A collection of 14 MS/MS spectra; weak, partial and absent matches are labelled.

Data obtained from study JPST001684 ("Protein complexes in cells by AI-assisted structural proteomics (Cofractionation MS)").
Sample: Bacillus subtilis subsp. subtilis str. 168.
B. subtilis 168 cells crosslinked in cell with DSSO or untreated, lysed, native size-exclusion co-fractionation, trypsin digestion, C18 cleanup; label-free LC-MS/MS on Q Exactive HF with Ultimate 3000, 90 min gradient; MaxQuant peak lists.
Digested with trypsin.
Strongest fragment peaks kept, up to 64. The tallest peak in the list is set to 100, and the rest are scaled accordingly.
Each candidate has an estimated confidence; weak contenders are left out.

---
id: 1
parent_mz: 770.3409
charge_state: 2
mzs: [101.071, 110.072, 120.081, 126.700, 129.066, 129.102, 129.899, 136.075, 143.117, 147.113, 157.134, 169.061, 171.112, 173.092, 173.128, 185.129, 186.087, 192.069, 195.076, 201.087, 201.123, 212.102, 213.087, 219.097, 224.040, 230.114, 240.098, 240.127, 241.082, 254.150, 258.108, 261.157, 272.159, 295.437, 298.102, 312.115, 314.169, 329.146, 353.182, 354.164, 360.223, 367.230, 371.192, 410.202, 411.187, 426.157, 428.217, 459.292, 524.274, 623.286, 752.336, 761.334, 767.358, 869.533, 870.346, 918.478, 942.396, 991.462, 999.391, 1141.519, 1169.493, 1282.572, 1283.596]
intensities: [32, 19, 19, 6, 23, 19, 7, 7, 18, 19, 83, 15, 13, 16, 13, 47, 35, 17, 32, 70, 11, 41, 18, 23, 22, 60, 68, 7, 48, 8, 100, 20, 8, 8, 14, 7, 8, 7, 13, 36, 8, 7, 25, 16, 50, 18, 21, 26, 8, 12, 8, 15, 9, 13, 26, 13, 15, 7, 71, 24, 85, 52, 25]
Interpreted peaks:
- y2, 241.08
- y4, 426.16
- y8, 870.35
- y9, 999.39
- y11, 1169.49
- y12, 1282.57
- b2, 258.11
- b3, 371.19
- b4, 428.22
- b2-H2O, 240.10
- b3-H2O, 353.18
- b3-NH3, 354.16
- b4-H2O, 410.20
- b4-NH3, 411.19
- b5-NH3, 524.27
- b7-H2O, 767.36
- a1, 101.07
- a2, 230.11
- p-H2O++, 761.33
- internal-LG-CO, 143.12
- internal-LG, 171.11
- internal-TV-CO, 173.13
- internal-GQ, 186.09
- internal-TV, 201.12
Best hit: QELGIEDETVGQEA plus a sodium ion in place of a proton (+21.982 Da), site not determined, fairly confident

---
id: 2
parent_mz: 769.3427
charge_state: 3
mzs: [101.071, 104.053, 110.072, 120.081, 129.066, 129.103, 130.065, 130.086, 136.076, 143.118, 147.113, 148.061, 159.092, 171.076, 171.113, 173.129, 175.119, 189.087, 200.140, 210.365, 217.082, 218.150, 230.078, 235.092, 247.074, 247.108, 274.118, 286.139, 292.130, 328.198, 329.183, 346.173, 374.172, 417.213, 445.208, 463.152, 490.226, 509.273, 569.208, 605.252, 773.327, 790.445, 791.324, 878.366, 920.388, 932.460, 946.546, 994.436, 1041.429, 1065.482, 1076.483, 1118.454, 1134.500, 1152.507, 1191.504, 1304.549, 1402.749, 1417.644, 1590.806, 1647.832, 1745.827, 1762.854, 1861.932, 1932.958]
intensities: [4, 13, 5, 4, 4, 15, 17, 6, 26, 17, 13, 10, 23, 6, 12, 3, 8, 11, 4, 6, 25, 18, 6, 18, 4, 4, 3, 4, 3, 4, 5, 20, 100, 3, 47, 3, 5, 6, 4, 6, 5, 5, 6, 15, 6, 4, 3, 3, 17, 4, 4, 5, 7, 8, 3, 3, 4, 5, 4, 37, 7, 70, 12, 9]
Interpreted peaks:
- y1, 175.12
- y4, 490.23
- y5, 605.25
- y6, 791.32
- y7, 878.37
- y8, 1041.43
- b6, 569.21
- b11, 994.44
- b12, 1065.48
- b13, 1152.51
- y6-H2O, 773.33
- b10-NH3, 920.39
- b13-H2O, 1134.50
- imm. H, 110.07
- imm. Y, 136.08
- imm. W, 159.09
Best hit: YN(-17.03)GGGHPLASGASIYSWDEADR, doubtful

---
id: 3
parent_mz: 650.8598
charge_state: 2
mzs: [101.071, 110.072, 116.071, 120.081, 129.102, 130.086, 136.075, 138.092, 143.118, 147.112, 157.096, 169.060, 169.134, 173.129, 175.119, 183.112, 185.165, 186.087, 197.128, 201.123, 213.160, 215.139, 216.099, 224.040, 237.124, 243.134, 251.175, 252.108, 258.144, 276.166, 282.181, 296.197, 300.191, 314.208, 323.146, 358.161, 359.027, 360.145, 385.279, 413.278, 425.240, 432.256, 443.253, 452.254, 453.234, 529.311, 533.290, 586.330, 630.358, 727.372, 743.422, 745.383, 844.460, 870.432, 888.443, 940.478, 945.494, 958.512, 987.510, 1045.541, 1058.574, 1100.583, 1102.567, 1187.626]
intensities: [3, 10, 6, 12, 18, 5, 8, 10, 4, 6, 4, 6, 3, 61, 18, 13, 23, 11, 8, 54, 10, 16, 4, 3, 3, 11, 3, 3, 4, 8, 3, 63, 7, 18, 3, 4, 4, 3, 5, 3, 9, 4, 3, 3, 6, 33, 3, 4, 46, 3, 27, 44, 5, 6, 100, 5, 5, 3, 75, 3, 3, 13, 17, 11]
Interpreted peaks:
- y1, 175.12
- y2, 276.17
- y4, 432.26
- y5, 529.31
- y6, 630.36
- y7, 745.38
- y8, 888.44
- y9, 987.51
- y11, 1187.63
- b2, 201.12
- b3, 314.21
- b4, 413.28
- y7-H2O, 727.37
- y8-H2O, 870.43
- b2-H2O, 183.11
- b3-H2O, 296.20
- a2, 173.13
- a4, 385.28
- internal-GV-CO, 129.10
- internal-GV, 157.10
- internal-IV-CO, 185.17
- internal-IV, 213.16
- internal-VE(+14.02)-CO, 215.14
- internal-VE(+14.02), 243.13
- internal-GVT, 258.14
- internal-SIV-H2O, 282.18
- internal-SIV, 300.19
- internal-VE(+14.02)D, 358.16
- internal-SIVE(+14.02), 443.25
Best hit: ISIVE(+14.02)DTPGVTR, fairly confident
Modified residues: methylation on E5
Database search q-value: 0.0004
Order not shown by the fragments: G9-V10

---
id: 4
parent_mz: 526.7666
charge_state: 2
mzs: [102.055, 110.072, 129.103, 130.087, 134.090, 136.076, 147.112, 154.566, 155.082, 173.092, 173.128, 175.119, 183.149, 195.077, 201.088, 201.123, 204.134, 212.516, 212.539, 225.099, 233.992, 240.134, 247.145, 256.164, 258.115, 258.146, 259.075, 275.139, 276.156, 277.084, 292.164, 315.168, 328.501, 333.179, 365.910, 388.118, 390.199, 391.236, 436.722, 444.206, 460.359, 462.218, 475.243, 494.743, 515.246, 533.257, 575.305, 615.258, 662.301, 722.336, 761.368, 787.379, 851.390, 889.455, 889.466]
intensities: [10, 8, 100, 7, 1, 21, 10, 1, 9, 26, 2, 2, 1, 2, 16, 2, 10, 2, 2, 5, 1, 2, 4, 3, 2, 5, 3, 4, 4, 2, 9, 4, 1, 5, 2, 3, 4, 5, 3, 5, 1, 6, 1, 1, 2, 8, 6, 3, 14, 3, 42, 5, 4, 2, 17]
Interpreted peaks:
- y1, 147.11
- y2, 276.16
- y3, 390.20
- y4, 533.26
- y5, 662.30
- y6, 761.37
- y7, 889.47
- b2, 292.16
- b3, 391.24
- y1-H2O, 129.10
- y1-NH3, 130.09
- y2-H2O, 258.15
- y4-H2O, 515.25
- y7-NH3++, 436.72
- b2-NH3, 275.14
- imm. E, 102.06
- imm. Y, 136.08
Best hit: YKVEE(+14.02)NEK, fairly confident
Modified residues: methylation on E5
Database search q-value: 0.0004
Order not shown by the fragments: none

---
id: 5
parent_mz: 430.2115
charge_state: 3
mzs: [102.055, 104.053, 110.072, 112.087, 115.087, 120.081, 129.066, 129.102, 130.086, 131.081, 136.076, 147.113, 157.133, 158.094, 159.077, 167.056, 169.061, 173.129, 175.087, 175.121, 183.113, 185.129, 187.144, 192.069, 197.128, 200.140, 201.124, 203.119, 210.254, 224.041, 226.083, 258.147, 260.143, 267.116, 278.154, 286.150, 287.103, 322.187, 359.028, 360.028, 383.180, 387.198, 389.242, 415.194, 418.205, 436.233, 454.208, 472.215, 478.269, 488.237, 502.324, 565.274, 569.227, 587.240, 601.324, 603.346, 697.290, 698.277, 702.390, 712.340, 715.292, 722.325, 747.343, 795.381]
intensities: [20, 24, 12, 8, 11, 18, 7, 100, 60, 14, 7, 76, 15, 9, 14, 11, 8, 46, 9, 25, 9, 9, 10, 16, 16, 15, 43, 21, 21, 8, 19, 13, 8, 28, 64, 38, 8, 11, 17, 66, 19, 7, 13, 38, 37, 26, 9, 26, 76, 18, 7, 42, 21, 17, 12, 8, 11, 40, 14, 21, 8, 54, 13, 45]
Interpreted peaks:
- y1, 147.11
- y2, 278.15
- y4, 478.27
- b2, 286.15
- b3, 415.19
- b4, 472.22
- b5, 569.23
- b6, 698.28
- y1-H2O, 129.10
- y1-NH3, 130.09
- y2-H2O, 260.14
- y6-H2O, 702.39
- b4-H2O, 454.21
- a3, 387.20
- imm. E, 102.06
- imm. M, 104.05
- imm. R-NH3, 112.09
Best hit: REEGD(-18.01)EISLMK, tentative; REEGDE(-18.01)ISLMK, tentative

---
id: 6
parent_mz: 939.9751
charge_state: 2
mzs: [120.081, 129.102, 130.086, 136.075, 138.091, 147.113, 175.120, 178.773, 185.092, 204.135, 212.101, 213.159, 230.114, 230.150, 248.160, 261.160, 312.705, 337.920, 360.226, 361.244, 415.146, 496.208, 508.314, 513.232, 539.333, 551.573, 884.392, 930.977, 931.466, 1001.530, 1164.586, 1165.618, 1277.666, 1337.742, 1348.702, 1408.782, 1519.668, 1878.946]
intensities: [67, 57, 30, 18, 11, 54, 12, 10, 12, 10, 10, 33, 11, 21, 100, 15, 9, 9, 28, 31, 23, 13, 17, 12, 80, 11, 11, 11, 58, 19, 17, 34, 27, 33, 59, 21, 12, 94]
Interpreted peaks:
- y1, 147.11
- y2, 248.16
- y3, 361.24
- y4, 508.31
- y9, 1001.53
- y10, 1164.59
- y11, 1277.67
- y12, 1348.70
- b2, 230.11
- y1-H2O, 129.10
- y1-NH3, 130.09
- y2-H2O, 230.15
- b2-H2O, 212.10
- b4-NH3, 415.15
- b5-H2O, 513.23
- p-H2O++, 930.98
- p-NH3++, 931.47
- p, 1878.95
- internal-FL, 261.16
- internal-VFL, 360.23
- imm. F, 120.08
- imm. Y, 136.08
Best hit: QTDSVALYEVGSVFLTK with a sodium ion in place of a proton (+21.982 Da); the site is not settled, fairly confident

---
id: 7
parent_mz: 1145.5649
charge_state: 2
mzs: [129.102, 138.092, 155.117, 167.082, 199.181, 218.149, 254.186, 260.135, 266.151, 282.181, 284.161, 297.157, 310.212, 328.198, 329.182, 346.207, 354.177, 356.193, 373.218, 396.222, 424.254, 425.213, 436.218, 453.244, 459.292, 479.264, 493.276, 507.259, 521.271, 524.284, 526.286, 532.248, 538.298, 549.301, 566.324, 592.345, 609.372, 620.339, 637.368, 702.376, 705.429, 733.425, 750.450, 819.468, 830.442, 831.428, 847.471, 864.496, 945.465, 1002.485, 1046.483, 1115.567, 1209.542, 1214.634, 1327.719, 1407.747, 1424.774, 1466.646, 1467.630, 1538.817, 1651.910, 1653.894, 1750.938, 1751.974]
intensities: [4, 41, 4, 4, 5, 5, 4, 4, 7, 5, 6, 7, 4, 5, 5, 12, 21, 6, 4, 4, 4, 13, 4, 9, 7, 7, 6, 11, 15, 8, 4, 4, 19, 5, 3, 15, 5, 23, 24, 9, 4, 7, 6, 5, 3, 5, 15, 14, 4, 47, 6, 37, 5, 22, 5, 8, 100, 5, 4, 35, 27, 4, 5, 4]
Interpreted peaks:
- b5-H2O, 532.25
Best hit: YAVDTYNQNIGNHARLADVR, tentative; LIPSVLEAGEAYGETNIGNGER with an M+1 precursor, doubtful

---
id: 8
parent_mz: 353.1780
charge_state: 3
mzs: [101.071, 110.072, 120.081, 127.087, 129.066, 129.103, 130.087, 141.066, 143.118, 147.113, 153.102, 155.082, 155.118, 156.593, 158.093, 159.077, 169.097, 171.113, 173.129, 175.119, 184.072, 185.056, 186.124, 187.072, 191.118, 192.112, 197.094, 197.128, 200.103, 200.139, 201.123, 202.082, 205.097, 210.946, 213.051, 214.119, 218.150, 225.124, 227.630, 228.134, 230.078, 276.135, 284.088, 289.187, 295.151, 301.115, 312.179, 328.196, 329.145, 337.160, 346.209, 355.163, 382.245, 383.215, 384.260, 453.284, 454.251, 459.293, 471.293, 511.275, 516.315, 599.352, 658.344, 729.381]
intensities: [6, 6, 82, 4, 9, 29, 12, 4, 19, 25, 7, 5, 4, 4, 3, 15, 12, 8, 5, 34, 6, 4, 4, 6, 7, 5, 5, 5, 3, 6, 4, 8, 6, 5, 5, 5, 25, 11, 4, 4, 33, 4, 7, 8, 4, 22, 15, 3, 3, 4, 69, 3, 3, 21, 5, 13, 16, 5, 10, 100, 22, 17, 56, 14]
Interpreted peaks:
- y1, 175.12
- y2, 312.18
- y2++, 156.59
- y3, 383.22
- y3++, 192.11
- y4, 454.25
- y4++, 227.63
- y5, 511.28
- y6, 658.34
- y7, 729.38
- b2, 214.12
- b3, 329.15
- y1-NH3, 158.09
- y2-NH3, 295.15
- b2-NH3, 197.09
- a2, 186.12
- internal-GA-CO, 101.07
- internal-GA, 129.07
- internal-DA-CO, 159.08
- internal-DA, 187.07
- internal-GAA, 200.10
- internal-ND-CO, 202.08
- internal-FG, 205.10
- internal-ND, 230.08
- internal-AFG, 276.14
- internal-NDA, 301.12
- internal-GAAH, 337.16
- imm. H, 110.07
- imm. F, 120.08
Best hit: VNDAFGAAHR, confident
Modified residues: none
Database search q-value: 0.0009
Order not shown by the fragments: V1-N2

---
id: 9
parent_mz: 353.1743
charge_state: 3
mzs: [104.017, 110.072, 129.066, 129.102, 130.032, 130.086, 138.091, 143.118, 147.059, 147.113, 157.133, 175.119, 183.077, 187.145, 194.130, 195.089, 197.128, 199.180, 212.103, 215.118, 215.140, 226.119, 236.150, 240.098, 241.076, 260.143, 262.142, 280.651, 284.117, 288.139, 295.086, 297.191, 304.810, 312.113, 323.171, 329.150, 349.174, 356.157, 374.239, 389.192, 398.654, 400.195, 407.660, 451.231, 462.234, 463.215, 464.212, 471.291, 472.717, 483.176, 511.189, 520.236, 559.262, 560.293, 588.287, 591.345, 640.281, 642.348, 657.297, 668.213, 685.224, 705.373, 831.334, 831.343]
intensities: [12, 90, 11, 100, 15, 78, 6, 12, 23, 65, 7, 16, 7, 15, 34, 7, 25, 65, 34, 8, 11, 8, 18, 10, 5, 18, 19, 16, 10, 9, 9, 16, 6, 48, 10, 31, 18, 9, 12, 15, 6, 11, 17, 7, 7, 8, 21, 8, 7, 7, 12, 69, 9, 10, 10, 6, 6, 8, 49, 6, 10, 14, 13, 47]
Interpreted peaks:
- y1, 147.11
- y2, 262.14
- y3, 349.17
- y4, 463.22
- y5, 520.24
- y6, 657.30
- y6++, 329.15
- y7, 831.34
- y8++, 472.72
- y1-H2O, 129.10
- y1-NH3, 130.09
- y7-NH3++, 407.66
- a2, 199.18
- internal-HG, 195.09
- internal-IC[+71.0371]-CO, 260.14
- internal-C[+71.0371]H-CO, 284.12
- internal-IC[+71.0371], 288.14
- internal-C[+71.0371]H, 312.11
- internal-C[+71.0371]HGN, 483.18
- imm. H, 110.07
Best hit: LIC[+71.0371]HGNSDK, fairly confident

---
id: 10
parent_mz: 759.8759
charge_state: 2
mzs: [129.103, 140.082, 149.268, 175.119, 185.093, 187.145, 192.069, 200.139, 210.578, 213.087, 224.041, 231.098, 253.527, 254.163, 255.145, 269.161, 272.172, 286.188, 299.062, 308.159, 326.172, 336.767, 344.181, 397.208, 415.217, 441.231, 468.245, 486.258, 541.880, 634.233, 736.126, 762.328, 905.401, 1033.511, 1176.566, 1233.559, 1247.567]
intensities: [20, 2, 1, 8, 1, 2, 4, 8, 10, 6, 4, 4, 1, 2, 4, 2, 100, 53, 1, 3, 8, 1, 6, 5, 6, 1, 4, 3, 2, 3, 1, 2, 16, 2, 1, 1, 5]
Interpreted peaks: none
Best hit: not identified

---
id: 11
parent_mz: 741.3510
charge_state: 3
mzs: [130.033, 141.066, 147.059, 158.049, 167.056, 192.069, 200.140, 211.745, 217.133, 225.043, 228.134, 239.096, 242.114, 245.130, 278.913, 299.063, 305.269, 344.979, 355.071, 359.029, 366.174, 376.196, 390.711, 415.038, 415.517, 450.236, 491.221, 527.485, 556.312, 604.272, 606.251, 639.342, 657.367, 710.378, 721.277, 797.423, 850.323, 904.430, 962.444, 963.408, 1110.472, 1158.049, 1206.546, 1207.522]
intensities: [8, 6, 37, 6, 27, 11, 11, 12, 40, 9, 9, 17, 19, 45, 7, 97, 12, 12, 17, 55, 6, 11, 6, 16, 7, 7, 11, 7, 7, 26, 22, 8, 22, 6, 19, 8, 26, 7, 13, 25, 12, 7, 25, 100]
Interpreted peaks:
- y3, 376.20
- y4, 491.22
- y5, 606.25
- y6, 721.28
- y7, 850.32
- y8, 963.41
- y9, 1110.47
- y10, 1207.52
- y10++, 604.27
- b2, 228.13
- b6, 556.31
- b7, 657.37
- b7-H2O, 639.34
- b8-H2O, 710.38
- a2, 200.14
Best hit: QVVSAATAC[+71.0371]IPFLEN[+0.9840]DDSNR, fairly confident

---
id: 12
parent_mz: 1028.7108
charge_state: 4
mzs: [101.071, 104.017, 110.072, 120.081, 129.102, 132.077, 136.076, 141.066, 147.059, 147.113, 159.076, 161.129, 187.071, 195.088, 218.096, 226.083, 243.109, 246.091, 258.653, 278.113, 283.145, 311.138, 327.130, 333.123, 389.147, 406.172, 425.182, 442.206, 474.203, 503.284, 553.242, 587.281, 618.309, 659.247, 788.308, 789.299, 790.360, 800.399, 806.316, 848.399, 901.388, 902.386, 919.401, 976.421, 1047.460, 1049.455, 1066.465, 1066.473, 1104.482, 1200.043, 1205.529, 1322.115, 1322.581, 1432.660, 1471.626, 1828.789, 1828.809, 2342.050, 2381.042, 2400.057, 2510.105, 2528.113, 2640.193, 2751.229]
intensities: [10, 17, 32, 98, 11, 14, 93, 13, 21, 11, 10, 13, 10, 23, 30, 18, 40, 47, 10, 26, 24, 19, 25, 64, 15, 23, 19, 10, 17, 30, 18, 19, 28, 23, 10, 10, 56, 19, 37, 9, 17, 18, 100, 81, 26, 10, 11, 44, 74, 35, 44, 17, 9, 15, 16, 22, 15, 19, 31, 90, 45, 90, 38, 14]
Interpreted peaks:
- y1, 147.11
- y4, 503.28
- y5, 618.31
- y7, 790.36
- y9, 976.42
- y10, 1047.46
- y11, 1104.48
- y12, 1205.53
- y14, 1432.66
- y18, 1828.79
- y24, 2342.05
- y25++, 1200.04
- y26, 2528.11
- b2, 246.09
- b3, 333.12
- b6, 659.25
- b7, 806.32
- b8, 919.40
- b9, 1066.47
- b12, 1471.63
- y1-H2O, 129.10
- y25-H2O, 2381.04
- y26-H2O, 2510.11
- y28-H2O, 2751.23
- b7-H2O, 788.31
- b8-H2O, 901.39
- a1, 147.06
- a2, 218.10
- internal-AS-H2O, 141.07
- internal-AS, 159.08
- internal-EG, 187.07
- internal-NQ, 243.11
- internal-YN, 278.11
- internal-FY-CO, 283.15
- internal-FY, 311.14
- internal-PND, 327.13
- internal-YNQ, 406.17
- internal-FYN, 425.18
- internal-FYNQ, 553.24
- internal-PNDFI, 587.28
- imm. Q, 101.07
- imm. H, 110.07
- imm. F, 120.08
- imm. Y, 136.08
- b8-H2O M+1, 902.39
Best hit: C[+71.0371]ASPNDFIFYNQLEGGNGSVVHSGDNLTGAGEGDDE[+14.0157]NVK, doubtful

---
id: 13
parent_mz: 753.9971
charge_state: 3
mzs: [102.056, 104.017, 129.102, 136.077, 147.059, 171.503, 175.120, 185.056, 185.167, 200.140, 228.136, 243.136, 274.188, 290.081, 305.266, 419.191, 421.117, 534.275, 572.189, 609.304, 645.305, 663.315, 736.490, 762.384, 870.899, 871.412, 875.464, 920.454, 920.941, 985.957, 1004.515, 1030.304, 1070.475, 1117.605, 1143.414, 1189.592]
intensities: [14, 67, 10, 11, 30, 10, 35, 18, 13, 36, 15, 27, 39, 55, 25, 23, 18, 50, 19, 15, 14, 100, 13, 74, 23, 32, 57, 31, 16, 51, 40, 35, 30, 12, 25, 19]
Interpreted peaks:
- y1, 175.12
- y2, 274.19
- y4, 534.28
- y5, 663.32
- y6, 762.38
- y7, 875.46
- y8, 1004.52
- y9, 1117.61
- y14++, 870.90
- y15++, 920.45
- y16++, 985.96
- b2, 290.08
- b3, 421.12
- b8, 1030.30
- b9, 1143.41
- y5-H2O, 645.31
- a1, 147.06
- internal-EL, 243.14
- imm. E, 102.06
Best hit: C(+71.04)DMVDDEELLELVEMEVR with a sodium ion in place of a proton (+21.982 Da) (unlocalised), tentative

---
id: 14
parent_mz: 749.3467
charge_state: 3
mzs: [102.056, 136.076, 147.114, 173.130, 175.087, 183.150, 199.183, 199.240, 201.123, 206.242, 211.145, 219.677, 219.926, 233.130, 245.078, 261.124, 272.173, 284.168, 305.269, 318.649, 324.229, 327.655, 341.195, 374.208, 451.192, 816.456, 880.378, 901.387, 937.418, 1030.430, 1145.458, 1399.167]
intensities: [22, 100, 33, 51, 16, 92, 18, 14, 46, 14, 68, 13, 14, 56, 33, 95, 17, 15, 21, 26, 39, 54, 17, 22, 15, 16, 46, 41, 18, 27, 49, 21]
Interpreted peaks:
- y1, 147.11
- y2, 284.17
- y3, 341.20
- y7, 901.39
- y7++, 451.19
- y8, 1030.43
- y9, 1145.46
- y15++, 880.38
- b2, 261.12
- b3, 374.21
- b7, 816.46
- y5-H2O++, 327.66
- a2, 233.13
- internal-IS-CO, 173.13
- internal-PI-CO, 183.15
- internal-IS, 201.12
- internal-PI, 211.15
- internal-ED, 245.08
- internal-PII, 324.23
- imm. E, 102.06
- imm. Y, 136.08
Best hit: YPIISIEDGLDENDW(+15.99)EGHK, leaning